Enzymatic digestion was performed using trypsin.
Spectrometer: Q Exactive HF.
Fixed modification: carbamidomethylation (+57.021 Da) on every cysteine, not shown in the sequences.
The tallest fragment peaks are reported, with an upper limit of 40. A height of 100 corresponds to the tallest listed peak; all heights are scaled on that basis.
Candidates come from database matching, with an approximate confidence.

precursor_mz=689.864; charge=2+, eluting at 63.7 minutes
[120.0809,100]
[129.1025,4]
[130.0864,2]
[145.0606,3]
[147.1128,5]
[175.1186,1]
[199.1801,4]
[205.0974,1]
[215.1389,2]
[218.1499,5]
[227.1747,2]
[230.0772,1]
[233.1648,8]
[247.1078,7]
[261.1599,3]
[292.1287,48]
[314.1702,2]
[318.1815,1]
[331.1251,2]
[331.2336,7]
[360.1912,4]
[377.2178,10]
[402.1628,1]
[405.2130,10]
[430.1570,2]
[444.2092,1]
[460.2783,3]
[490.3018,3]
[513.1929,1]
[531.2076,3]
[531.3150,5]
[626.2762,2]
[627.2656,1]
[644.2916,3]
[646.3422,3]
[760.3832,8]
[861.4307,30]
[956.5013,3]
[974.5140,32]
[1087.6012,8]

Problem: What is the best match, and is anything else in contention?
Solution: {"SGFILTNDAELAK": "99%"}

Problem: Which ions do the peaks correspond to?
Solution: {"imm(F)": 120.0809, "b3": 292.1287, "y9": 974.5140, "y8": 861.4307, "b4": 405.2130, "a4": 377.2178, "y10": 1087.6012, "y7": 760.3832, "FI-CO internal": 233.1648, "y3": 331.2336, "y5": 531.3150, "y1": 147.1128, "y2": 218.1499, "y1-H2O": 129.1025, "IL-CO internal": 199.1801, "FI internal": 261.1599, "y9-H2O": 956.5013, "y6": 646.3422, "b2": 145.0606, "y4": 460.2783, "IL internal": 227.1747, "NDAE internal": 430.1570, "AEL internal": 314.1702, "y1-NH3": 130.0864, "TND internal": 331.1251, "LT internal": 215.1389, "LTND internal": 444.2092, "GF internal": 205.0974, "TNDA internal": 402.1628, "ND internal": 230.0772, "GFI internal": 318.1815}

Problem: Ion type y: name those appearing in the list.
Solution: y1, y2, y3, y4, y5, y6, y7, y8, y9 and y10.

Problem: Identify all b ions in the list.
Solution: b2, b3 and b4.

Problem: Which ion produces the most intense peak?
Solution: m/z 120.0809 represents imm(F), namely the immonium ion of phenylalanine.